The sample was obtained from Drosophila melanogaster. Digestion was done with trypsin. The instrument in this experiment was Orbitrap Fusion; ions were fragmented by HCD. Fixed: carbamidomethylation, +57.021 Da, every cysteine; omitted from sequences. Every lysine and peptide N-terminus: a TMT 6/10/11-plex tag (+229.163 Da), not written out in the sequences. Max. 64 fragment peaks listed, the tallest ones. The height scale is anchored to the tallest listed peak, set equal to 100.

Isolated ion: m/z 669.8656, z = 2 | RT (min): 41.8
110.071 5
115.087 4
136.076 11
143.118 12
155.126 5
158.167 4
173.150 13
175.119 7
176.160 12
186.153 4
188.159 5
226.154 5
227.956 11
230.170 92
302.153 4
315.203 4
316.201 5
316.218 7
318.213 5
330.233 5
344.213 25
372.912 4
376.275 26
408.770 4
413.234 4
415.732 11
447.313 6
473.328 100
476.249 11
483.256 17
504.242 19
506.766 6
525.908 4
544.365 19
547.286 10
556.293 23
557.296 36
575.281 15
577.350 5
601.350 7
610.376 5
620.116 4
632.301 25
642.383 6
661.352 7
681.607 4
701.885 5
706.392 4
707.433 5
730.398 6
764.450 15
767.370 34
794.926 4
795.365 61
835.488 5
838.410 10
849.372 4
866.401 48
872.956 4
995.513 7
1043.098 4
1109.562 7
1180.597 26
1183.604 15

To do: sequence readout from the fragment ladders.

Precursor record: m/z 669.8656 | charge 2+ | neutral mass 1337.717 Da.

y ladder, starting at 19.018 for water plus a proton, read from the C-terminus:
y1 376.275: +357.257 = K(+229.16)
y2 473.328: +97.053 = P
y3 544.365: +71.037 = A
y4 707.433: +163.068 = Y
y5 764.450: +57.017 = G
y6 835.488: +71.038 = A
y7 995.513: +160.025 = C(+57.02)
Intact peptide (MH+) less the final y ion: 343.21 = N with the terminal +229.16

b fragments, read from the N-terminus, starting with one proton (1.007):
b1 344.213: +343.206 = N with the terminal +229.16
b2 504.242: +160.029 = C(+57.02)
b3 575.281: +71.039 = A
b4 632.301: +57.020 = G
b5 795.365: +163.064 = Y
b6 866.401: +71.036 = A
Whole peptide (MH+, less water) minus the last b ion: 454.31 = possibly K(+229.16) + P (order not shown)

NCAGYAPK is the matched peptide, and its calculated mass is 1337.717 Da.

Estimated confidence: 0.99
Annotated peaks:
- y1, 376.275
- y2, 473.328
- y3, 544.365
- y4, 707.433
- y5, 764.450
- y6, 835.488
- y7, 995.513
- b1, 344.213
- b2, 504.242
- b3, 575.281
- b4, 632.301
- b5, 795.365
- b6, 866.401
- b6-17, 849.372
- a1, 316.218
- a2, 476.249
- a3, 547.286
- a5, 767.370
- a6, 838.410
- parent-17^2, 661.352
- imm(Y), 136.076
- tag ion, 230.170